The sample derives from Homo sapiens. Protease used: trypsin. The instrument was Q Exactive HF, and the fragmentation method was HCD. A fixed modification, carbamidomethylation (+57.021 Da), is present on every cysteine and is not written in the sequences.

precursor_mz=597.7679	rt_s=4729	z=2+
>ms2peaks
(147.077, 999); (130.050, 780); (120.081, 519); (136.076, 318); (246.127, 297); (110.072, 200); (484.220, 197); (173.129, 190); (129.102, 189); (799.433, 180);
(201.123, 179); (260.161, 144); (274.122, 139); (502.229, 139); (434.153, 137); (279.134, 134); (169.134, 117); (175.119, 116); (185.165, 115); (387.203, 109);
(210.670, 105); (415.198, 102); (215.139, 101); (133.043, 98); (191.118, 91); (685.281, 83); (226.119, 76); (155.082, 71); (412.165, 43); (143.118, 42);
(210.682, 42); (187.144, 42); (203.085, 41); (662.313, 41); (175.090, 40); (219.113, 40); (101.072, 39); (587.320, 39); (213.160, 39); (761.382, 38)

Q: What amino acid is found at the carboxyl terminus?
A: Residue: glutamine (Q).

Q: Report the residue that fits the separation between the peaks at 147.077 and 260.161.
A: That is a gap of 113.084, so it matches leucine or isoleucine (L/I) (residue mass 113.084).

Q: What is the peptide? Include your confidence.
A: CICPPGYSLQ (confidence 99%)

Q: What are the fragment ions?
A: 101.072 (imm(Q)), 130.050 (y1-NH3), 133.043 (a1), 136.076 (imm(Y)), 147.077 (y1), 155.082 (int(PG)), 173.129 (int(SL-CO)), 201.123 (int(SL)), 246.127 (a2), 260.161 (y2), 274.122 (b2), 412.165 (int(CPPG)), 415.198 (int(PPGY)), 434.153 (b3), 502.229 (int(PPGYS)), 685.281 (b6), 761.382 (y7)

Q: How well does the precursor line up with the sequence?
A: The calculated value is m/z 597.7677, and the resulting error is +0.3 ppm.

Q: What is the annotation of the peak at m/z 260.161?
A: m/z: 260.161 | Ion: y2 | Description: the last 2 residues (LQ), charge 1+